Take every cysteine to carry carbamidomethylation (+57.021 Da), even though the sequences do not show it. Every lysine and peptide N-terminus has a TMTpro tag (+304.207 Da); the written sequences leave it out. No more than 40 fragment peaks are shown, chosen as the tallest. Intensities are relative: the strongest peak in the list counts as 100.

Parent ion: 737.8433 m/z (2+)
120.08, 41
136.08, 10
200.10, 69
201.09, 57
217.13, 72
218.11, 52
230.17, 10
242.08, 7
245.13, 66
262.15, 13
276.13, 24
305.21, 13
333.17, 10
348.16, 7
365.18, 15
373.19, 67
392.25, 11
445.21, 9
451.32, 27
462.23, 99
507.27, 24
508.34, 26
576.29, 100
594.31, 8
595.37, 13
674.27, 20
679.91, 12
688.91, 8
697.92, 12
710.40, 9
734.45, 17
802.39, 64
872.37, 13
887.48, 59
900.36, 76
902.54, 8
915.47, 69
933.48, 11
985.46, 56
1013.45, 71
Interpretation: SDS[Phospho]PEIPFQA
Reliability: 0.99
Other candidates: n/a
Mods: phosphorylation on S3 | Elemental formula: C56[13C]7H97N12[15N]2O24P | Matched intensity: 81% | Bonds covered: 7 of 9 | Precursor neutral mass: 1473.672 Da | Specificity: one end was not made by the enzyme | Order not shown by the fragments: P4-E5, Q9-A10
Identified fragments: imm F (120.08), y2-H2O+ (200.10), y2-NH3+ (201.09), int PF-CO (217.13), y2+ (218.11), int PF (245.13), int FQ (276.13), tag ion (305.21), y3-NH3+ (348.16), y3+ (365.18), int PFQ (373.19), b1+ (392.25), y4-NH3+ (445.21), y4+ (462.23), b2+ (507.27), b3-H3PO4+ (576.29), b3+ (674.27), b5-H3PO4+ (802.39), a5+ (872.37), b5+ (900.36), b6-H3PO4+ (915.47), y9-H3PO4+ (985.46), b6+ (1013.45)

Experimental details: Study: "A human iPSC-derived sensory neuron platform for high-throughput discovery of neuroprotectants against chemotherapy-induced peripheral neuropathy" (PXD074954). The specimen is from Homo sapiens. Recorded for this sample: run type: fraction series; extract: Fe-NTA phosphopeptide enrichment; fraction: 17. The proteins had been digested by trypsin. Data were collected with HCD fragmentation on Orbitrap Ascend.